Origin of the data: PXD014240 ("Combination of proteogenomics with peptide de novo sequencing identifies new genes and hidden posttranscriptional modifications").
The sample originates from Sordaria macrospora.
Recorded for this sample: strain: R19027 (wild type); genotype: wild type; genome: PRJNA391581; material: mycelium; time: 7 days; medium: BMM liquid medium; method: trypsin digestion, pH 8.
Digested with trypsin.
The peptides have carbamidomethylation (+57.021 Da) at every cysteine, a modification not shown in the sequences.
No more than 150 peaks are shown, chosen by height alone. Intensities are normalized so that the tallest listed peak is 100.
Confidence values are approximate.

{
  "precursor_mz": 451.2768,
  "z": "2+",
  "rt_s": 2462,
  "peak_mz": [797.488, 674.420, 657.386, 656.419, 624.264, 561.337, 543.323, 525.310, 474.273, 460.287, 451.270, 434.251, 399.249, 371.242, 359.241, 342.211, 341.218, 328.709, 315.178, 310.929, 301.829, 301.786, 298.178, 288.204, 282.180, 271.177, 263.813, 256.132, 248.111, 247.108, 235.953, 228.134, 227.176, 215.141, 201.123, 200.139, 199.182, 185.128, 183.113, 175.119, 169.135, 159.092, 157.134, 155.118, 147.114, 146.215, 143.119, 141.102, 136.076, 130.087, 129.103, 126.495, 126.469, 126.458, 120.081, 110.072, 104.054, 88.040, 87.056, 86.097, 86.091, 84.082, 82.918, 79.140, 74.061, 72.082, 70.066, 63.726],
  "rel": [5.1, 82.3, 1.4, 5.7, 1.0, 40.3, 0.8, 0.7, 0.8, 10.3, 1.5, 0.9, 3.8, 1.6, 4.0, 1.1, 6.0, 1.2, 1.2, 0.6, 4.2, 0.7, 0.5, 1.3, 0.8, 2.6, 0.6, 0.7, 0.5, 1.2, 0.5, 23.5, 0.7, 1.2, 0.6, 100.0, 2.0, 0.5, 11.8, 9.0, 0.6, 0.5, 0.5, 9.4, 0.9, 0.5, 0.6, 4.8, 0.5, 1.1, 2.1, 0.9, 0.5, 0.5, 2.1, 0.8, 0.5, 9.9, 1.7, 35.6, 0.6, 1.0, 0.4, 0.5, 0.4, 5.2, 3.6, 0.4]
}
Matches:
1) NILTTALR - 99%
Modified residues: none; Chemical formula: C39H72N12O12; Theoretical neutral mass: 900.5393 Da; Error: -0.2 ppm; Intensity explained: 79%; Bonds covered: 6 of 7; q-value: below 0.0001; Protein match: TBP-associated factor 4 (SMACR_07214, A0A8S8ZL52); Residues: 31-38
Fragment matches: 74.06 = imm T; 86.10 = imm L/I; 87.06 = a1; 157.13 = internal AL-CO; 175.12 = y1; 185.13 = internal AL; 199.18 = internal IL-CO; 200.14 = a2; 215.14 = internal LT; 227.18 = internal IL; 228.13 = b2; 271.18 = y2-NH3; 288.20 = y2; 328.71 = y6-H2O++; 341.22 = b3; 342.21 = y3-NH3; 359.24 = y3; 460.29 = y4; 525.31 = b5-H2O; 561.34 = y5; 656.42 = y6-H2O; 657.39 = y6-NH3; 674.42 = y6